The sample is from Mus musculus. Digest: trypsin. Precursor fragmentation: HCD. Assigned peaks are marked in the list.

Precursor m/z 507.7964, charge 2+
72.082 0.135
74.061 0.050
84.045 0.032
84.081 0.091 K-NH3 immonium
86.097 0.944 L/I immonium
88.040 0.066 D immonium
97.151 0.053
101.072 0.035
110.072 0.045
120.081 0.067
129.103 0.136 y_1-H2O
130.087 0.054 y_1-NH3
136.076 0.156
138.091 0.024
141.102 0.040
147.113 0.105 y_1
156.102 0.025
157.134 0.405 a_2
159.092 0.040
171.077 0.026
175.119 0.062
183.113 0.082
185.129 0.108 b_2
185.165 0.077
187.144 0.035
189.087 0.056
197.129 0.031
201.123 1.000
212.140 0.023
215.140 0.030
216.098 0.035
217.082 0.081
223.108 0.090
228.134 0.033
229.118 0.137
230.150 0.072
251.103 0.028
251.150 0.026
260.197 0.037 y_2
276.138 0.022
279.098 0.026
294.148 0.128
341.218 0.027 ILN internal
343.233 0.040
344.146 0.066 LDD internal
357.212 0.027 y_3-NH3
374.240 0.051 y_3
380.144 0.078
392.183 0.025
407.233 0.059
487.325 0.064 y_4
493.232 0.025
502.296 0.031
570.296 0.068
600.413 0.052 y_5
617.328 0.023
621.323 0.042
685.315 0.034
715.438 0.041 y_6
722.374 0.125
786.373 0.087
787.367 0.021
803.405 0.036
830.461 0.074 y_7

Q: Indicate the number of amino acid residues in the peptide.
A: 9 residues.

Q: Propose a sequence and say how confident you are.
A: ALDDILNLK 99%

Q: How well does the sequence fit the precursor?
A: Computed m/z 507.7951, giving +2.5 ppm error.

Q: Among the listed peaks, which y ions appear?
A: y1, y2, y3, y4, y5, y6 and y7.

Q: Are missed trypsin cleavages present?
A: None present.